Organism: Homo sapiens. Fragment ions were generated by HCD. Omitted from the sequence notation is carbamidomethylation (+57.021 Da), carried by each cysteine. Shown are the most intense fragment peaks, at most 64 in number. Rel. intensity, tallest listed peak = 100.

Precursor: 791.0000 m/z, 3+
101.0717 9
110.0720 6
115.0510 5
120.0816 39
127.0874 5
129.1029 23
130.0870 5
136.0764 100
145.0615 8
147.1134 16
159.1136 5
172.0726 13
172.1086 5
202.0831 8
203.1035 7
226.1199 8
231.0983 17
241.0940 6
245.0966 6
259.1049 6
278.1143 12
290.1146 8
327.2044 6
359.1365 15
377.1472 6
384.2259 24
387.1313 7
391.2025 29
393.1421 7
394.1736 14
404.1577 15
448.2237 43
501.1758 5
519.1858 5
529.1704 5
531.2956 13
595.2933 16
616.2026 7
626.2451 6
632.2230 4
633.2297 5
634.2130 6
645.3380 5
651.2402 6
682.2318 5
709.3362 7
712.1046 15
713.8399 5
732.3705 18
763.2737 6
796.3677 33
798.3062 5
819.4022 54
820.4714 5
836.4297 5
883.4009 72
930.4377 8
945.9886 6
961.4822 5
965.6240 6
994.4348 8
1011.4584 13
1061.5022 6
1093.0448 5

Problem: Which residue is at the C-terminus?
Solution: K, that is, lysine.

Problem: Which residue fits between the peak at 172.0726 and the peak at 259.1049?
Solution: Taking the difference yields 87.0323, in agreement with serine (S), residue mass 87.0320.

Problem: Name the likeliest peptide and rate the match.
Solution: GGGSYNDFGNYNNQSSNFGPM(ox)K - 99%

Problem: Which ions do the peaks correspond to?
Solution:
147.1134	y1
391.2025	y3
448.2237	y4
595.2933	y5
709.3362	y6
796.3677	y7
883.4009	y8
1011.4584	y9
115.0510	b2
172.0726	b3
259.1049	b4
651.2402	b7
798.3062	b8
129.1029	y1-H2O
130.0870	y1-NH3
327.2044	y3-CH4SO
384.2259	y4-CH4SO
531.2956	y5-CH4SO
645.3380	y6-CH4SO
732.3705	y7-CH4SO
819.4022	y8-CH4SO
994.4348	y9-NH3
1061.5022	y10-CH4SO
241.0940	b4-H2O
404.1577	b5-H2O
519.1858	b6-NH3
633.2297	b7-H2O
634.2130	b7-NH3
145.0615	GS internal
202.0831	SN internal
245.0966	PM(ox) internal
278.1143	YN internal
377.1472	NDF internal
393.1421	YND internal
101.0717	Q immonium
120.0816	F immonium
136.0764	Y immonium

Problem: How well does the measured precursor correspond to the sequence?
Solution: Theory gives m/z 790.9942; the error is then +7.3 ppm.

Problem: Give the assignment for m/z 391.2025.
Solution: m/z 391.2025 is assigned as y3, that is, the last 3 residues (PMK), charge 1+.